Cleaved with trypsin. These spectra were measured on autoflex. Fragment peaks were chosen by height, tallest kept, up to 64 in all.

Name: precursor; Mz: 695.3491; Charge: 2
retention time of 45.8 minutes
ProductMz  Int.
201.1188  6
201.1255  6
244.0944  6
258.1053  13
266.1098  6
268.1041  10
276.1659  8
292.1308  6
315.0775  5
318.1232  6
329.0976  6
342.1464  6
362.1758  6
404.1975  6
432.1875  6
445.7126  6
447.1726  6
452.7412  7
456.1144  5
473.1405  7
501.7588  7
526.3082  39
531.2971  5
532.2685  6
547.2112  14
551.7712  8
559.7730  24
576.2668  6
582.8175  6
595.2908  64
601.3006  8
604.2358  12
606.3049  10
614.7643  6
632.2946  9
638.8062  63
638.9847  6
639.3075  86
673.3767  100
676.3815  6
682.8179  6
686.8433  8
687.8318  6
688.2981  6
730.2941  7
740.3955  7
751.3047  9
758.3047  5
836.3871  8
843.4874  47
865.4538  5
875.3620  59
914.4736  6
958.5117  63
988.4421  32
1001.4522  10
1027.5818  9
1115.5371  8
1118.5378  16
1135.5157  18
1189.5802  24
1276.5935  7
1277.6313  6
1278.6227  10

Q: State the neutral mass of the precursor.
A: 1388.684 Da, the result of (m/z minus 1.00728) times 2.

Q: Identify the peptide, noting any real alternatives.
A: ISAC(+57.02)DGIFHLTR (near certain, 99%)

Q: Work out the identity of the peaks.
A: y(2) = 276.17 | y(4) = 526.31 | y(5) = 673.38 | y(7) = 843.49 | y(8) = 958.51 | y(9) = 1118.54 | y(9) 2+ = 559.77 | y(10) = 1189.58 | y(10) 2+ = 595.29 | y(11) = 1276.59 | y(11) 2+ = 638.81 | b(2) = 201.13 | b(4) = 432.19 | b(5) = 547.21 | b(6) = 604.24 | b(9) = 1001.45 | a(4) = 404.20 | parent-NH3 2+ = 686.84 | y(11) 2+ isotope = 639.31

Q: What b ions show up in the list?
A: b2, b4, b5, b6 and b9.

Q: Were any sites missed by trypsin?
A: None present.

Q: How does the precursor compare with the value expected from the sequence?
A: m/z calculated: 695.3508. Resulting error: -2.5 ppm.

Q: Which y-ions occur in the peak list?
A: y2, y4, y5, y7, y8, y9, y10 and y11.